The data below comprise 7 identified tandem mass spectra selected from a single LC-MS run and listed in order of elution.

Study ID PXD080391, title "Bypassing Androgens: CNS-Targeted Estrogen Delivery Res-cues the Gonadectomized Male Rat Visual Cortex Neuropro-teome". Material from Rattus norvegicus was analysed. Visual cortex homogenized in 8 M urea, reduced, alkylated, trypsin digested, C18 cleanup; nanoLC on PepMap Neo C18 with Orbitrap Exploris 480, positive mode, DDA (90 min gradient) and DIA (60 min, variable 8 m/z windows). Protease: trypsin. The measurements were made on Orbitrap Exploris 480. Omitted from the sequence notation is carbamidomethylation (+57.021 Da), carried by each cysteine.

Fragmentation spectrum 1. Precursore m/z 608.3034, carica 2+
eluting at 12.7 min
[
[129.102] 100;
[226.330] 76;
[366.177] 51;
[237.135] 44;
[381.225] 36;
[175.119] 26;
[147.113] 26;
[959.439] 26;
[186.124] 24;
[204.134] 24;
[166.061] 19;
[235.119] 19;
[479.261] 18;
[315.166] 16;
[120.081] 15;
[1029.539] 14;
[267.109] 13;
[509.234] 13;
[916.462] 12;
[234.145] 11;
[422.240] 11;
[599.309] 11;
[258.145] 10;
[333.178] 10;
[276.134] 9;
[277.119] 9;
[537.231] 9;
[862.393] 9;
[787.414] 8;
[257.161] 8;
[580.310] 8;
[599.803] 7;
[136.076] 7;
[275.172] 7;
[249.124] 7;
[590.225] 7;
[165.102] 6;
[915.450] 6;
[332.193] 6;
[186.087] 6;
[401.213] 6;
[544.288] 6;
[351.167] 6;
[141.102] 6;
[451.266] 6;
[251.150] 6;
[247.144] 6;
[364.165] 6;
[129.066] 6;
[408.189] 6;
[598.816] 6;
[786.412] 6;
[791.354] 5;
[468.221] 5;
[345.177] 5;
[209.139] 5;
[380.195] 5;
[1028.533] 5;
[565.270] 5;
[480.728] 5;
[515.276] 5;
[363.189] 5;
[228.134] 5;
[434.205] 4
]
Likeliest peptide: GKAPAGEATEER
Posterior probability: 90%
Mods: none | Monoisotopic mass: 1214.5891 Da | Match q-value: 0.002
Peak assignments:
ion	m/z
y1	175.12
b2	186.12
b3	257.16
y7	791.35
y8	862.39
y9	959.44
Another precursor seems to contribute: GKLEEQKPER (2+), giving y3 401.21, y6 786.41, y7 915.45, y8 1028.53

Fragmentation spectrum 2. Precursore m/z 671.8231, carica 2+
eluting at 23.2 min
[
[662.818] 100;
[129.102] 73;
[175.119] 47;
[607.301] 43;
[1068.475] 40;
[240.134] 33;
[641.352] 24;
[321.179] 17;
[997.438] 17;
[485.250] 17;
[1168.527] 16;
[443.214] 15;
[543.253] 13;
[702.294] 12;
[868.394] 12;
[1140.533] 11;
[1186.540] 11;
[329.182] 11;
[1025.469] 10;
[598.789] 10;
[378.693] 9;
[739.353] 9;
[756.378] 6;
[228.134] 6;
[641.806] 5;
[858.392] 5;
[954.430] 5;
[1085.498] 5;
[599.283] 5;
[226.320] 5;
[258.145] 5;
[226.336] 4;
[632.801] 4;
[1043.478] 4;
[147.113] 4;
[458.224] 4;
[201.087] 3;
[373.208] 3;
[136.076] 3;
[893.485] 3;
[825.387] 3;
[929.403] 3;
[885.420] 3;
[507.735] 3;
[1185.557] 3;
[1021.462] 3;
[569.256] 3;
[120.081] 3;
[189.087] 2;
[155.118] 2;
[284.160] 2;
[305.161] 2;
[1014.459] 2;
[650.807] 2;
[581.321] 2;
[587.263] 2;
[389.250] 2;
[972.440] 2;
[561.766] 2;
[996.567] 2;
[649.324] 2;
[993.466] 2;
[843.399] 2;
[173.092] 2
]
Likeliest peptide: EKAEEDRYFR
Posterior probability: 99%
Mods: none | Monoisotopic mass: 1341.6313 Da | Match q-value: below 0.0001
Peak assignments:
ion	m/z
imm(F)	120.08
imm(Y)	136.08
int AE-CO	173.09
y1	175.12
int AE	201.09
b2-H2O	240.13
b2	258.15
y2-NH3	305.16
b3	329.18
y5^2	378.69
y6^2	443.21
b4	458.22
y3	485.25
y7^2	507.74
y8^2	543.25
b5-H2O	569.26
b5	587.26
y9-NH3^2	598.79
y9^2	607.30
y4	641.35
precursor-H2O^2	662.82
b6	702.29
y5-NH3	739.35
y5	756.38
b7	858.39
y6-NH3	868.39
y6	885.42
a8	993.47
y7-NH3	997.44
y7	1014.46
b8	1021.46
y8-NH3	1068.48
y8	1085.50
a9	1140.53
b9	1168.53

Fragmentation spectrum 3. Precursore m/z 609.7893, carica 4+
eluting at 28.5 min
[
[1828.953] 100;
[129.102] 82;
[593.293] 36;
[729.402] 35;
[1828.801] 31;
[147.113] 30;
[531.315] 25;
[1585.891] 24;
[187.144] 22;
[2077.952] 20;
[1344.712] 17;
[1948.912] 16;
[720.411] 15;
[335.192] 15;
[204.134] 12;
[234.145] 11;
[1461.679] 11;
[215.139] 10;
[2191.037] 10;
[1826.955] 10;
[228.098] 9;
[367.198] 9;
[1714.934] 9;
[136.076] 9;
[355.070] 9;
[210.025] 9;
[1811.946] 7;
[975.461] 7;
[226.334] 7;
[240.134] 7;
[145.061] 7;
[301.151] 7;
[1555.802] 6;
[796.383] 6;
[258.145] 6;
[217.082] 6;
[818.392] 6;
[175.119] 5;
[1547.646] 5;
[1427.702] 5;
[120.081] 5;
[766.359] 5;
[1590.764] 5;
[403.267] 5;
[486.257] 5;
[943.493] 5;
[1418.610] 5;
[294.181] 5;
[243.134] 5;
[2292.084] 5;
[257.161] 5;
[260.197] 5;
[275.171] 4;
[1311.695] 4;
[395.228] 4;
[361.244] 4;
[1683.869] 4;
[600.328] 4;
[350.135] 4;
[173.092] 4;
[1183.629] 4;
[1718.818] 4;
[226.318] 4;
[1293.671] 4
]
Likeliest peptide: GSTIETEQKEDRSEDAEPVTSK
Posterior probability: 99%
Mods: none | Monoisotopic mass: 2435.1300 Da | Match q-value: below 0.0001 | Protein's organism: Rattus norvegicus
Peak assignments:
ion	m/z
y1-H2O	129.10
b2	145.06
y1	147.11
b3-H2O	228.10
y2	234.15
y3	335.19
y5	531.32
y9	975.46
b13	1461.68
y14	1590.76
y15	1718.82
y17	1948.91
y18	2077.95
y19	2191.04
y20	2292.08

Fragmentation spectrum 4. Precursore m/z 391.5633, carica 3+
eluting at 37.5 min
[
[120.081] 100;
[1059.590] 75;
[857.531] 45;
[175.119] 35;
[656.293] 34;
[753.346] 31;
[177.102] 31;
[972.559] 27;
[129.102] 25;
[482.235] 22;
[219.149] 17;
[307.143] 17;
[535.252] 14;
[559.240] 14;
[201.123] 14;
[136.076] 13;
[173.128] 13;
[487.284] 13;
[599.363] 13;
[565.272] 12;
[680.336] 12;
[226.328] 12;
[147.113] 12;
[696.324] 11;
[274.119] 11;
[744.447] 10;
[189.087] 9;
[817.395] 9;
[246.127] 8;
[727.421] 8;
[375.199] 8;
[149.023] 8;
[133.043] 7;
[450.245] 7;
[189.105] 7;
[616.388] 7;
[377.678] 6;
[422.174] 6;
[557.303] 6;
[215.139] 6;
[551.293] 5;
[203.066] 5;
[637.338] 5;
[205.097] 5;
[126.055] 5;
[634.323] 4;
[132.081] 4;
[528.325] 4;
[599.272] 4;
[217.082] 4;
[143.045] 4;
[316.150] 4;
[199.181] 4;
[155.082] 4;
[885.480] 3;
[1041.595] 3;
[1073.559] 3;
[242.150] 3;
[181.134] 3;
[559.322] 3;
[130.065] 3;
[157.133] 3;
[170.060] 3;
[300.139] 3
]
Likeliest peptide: LSDLQATLRR
Posterior probability: 99%
Mods: none | Monoisotopic mass: 1171.6673 Da | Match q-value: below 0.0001 | Protein's organism: Rattus norvegicus
Peak assignments:
ion	m/z
a2	173.13
y1	175.12
b2	201.12
b3	316.15
y4-NH3	528.33
y5-NH3	599.36
y5	616.39
y6-NH3	727.42
y6	744.45
y7	857.53
y8	972.56
y9	1059.59

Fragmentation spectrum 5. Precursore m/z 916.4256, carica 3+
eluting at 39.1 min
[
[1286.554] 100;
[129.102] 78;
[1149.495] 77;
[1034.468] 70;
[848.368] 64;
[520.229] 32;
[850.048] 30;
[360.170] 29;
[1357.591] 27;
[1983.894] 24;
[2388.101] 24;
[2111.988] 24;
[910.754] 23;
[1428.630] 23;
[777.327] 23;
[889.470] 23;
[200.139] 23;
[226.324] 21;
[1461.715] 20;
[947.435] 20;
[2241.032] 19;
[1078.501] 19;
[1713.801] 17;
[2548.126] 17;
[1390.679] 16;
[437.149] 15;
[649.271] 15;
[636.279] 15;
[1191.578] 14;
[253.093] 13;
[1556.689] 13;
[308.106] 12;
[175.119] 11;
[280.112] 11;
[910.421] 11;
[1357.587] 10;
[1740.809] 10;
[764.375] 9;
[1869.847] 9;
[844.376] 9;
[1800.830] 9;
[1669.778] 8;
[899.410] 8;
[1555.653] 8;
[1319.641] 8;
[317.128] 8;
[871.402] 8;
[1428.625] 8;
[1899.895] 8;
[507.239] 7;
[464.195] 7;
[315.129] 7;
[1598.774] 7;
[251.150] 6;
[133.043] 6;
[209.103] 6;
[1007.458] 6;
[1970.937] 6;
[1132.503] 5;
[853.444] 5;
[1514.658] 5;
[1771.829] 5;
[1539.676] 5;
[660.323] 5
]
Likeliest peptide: AKCFEKNEAIQAAHDSVAQEGQCR
Posterior probability: 99%
Mods: only the fixed ones | Monoisotopic mass: 2746.2551 Da | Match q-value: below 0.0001 | Protein's organism: Rattus norvegicus
Peak assignments:
ion	m/z
imm(C(cam))	133.04
y1	175.12
b2	200.14
int AH	209.10
int HD	253.09
int CF-CO	280.11
int CF	308.11
int NEA	315.13
b3	360.17
int CFE	437.15
b4	507.24
y4	520.23
b5	636.28
y5	649.27
b11^2	660.32
b6	764.38
y6	777.33
y7	848.37
y22^3	850.05
precursor-H2O^3	910.42
precursor-NH3^3	910.75
y8	947.44
b8	1007.46
y9	1034.47
b9	1078.50
y10	1149.50
b10	1191.58
y11	1286.55
b11	1319.64
y12	1357.59
b12	1390.68
y13	1428.63
b13	1461.72
y14	1556.69
b14	1598.77
y15	1669.78
b15	1713.80
y16	1740.81
b16	1800.83
y17	1869.85
b17	1899.90
b18	1970.94
y18	1983.89
y19	2111.99
y20	2241.03
y21	2388.10
y22	2548.13

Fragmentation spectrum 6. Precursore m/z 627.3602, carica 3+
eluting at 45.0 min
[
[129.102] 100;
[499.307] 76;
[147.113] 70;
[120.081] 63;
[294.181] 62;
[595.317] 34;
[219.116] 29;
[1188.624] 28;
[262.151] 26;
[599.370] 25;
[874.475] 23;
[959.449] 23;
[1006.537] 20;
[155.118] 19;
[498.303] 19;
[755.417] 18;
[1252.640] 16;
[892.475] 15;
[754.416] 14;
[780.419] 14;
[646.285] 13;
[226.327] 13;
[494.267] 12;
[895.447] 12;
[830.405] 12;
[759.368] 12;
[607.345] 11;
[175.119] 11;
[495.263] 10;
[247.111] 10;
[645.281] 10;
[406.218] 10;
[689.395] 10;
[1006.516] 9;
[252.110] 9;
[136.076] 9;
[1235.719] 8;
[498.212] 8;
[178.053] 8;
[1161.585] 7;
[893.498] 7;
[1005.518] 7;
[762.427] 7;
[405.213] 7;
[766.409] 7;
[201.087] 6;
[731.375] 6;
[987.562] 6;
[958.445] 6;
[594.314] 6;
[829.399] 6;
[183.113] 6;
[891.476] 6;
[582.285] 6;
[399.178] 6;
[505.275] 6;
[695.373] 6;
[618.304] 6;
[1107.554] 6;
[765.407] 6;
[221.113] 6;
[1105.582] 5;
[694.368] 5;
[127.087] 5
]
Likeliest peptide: KLMHQAALLGQALKDSR
Posterior probability: 90%
Mods: none | Monoisotopic mass: 1879.0462 Da | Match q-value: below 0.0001 | Protein's organism: Rattus norvegicus
Peak assignments:
ion	m/z
y1	175.12
y2	262.15
y4	505.28
y6	689.40
y14^2	754.42
b7	780.42
y8	874.48
b8	893.50
y9	987.56
Another precursor seems to contribute: M[+15.9949]VNHFIAEFK (2+), giving y1 147.11, b2 247.11, y2 294.18, b4 498.21, y5 607.35, b5 645.28, b7 829.40, y7 891.48, b8 958.45, y8 1005.52

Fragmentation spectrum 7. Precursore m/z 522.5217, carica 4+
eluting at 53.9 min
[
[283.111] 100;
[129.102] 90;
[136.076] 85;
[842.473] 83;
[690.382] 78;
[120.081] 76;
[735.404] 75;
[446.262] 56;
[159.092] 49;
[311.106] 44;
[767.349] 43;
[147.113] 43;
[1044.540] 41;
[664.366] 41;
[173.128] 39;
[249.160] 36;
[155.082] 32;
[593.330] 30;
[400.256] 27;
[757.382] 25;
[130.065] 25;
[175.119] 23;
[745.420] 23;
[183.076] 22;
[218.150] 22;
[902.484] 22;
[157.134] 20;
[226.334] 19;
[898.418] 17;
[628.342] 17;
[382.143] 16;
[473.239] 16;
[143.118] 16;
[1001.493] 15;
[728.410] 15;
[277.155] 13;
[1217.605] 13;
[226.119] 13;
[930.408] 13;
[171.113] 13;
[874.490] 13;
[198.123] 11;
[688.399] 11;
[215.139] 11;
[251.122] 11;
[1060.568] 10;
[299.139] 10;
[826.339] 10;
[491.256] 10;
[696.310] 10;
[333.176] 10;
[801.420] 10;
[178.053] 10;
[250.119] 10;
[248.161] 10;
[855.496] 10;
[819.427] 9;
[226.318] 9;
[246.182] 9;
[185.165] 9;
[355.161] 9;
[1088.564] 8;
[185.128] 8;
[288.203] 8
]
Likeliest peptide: RKGFNEGLWEIENNPGVK
Posterior probability: 90%
Mods: none | Monoisotopic mass: 2086.0596 Da | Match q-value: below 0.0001 | Protein's organism: Rattus norvegicus
Peak assignments:
ion	m/z
imm(F)	120.08
y1-H2O	129.10
y1	147.11
imm(W)	159.09
y2	246.18
y4	400.26
y9-H2O^2	491.26
y6	628.34
y7	757.38
a8	874.49
b8	902.48
a9	1060.57
b9	1088.56
b10	1217.61